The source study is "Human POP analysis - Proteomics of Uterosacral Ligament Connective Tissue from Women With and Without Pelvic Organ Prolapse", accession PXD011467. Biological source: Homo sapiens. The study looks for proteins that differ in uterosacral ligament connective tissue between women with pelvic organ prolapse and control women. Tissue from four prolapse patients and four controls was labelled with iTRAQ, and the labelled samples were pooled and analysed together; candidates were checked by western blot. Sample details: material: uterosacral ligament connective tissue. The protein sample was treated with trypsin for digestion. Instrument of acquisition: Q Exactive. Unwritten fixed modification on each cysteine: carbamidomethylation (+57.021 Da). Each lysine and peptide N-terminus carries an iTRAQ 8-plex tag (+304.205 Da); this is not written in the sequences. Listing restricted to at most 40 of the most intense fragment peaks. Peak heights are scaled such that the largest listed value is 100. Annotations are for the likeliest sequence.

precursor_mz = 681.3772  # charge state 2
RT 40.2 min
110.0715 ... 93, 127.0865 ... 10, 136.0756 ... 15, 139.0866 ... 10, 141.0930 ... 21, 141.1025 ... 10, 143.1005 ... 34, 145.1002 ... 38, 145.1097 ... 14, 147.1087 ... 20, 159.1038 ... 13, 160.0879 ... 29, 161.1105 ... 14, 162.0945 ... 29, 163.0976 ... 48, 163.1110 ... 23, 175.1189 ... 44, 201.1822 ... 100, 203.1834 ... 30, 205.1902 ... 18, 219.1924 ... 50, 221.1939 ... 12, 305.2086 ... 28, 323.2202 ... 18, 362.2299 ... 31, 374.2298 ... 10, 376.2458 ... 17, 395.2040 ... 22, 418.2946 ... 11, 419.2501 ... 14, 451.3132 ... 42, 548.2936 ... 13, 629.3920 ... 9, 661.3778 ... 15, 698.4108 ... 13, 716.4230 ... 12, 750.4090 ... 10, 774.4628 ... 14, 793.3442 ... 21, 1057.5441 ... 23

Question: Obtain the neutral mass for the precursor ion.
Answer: In daltons, 1360.740, from (m/z − 1.00728) × 2.

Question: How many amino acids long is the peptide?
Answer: Length: 8 residues.

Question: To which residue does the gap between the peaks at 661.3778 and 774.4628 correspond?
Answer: The gap equals 113.0850 and corresponds to leucine or isoleucine (L/I), which has a residue mass of 113.0841.

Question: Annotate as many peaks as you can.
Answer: 110.0715 -> imm H, 175.1189 -> y1+, 305.2086 -> whole tag, 419.2501 -> b1+, 548.2936 -> b2+, 661.3778 -> b3+, 774.4628 -> b4+

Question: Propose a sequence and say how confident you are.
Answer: NELLHFER 0.99

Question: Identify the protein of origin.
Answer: Basement membrane-specific heparan sulfate proteoglycan core protein (HSPG2, P98160), residues 3347 to 3354.